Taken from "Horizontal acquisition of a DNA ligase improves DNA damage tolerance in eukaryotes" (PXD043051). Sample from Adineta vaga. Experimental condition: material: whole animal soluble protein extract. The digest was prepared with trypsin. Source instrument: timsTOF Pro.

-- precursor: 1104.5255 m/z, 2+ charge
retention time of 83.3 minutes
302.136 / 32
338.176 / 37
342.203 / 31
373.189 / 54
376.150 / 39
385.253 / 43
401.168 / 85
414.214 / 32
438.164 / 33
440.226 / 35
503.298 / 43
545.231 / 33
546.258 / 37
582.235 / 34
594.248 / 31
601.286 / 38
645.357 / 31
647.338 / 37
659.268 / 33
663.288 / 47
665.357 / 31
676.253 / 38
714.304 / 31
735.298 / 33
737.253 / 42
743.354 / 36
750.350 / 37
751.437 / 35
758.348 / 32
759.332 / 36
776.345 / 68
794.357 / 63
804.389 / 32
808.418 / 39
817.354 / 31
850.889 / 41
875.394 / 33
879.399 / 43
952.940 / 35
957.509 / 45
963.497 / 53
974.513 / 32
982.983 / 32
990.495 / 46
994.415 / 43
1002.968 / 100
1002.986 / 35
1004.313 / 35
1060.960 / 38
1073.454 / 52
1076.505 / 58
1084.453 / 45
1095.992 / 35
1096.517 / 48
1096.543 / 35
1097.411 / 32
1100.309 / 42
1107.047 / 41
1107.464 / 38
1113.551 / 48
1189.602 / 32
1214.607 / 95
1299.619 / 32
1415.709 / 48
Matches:
1. EAAEISMGTEISEEDITNIR - probable
Mods: none | Share of listed intensity explained: 13%
Annotated peaks:
mz,ion
401.168,b4
503.298,y4
601.286,b6
714.304,b7-H2O
804.389,y14++
1076.505,y9
1095.992,p-NH3++
1189.602,y10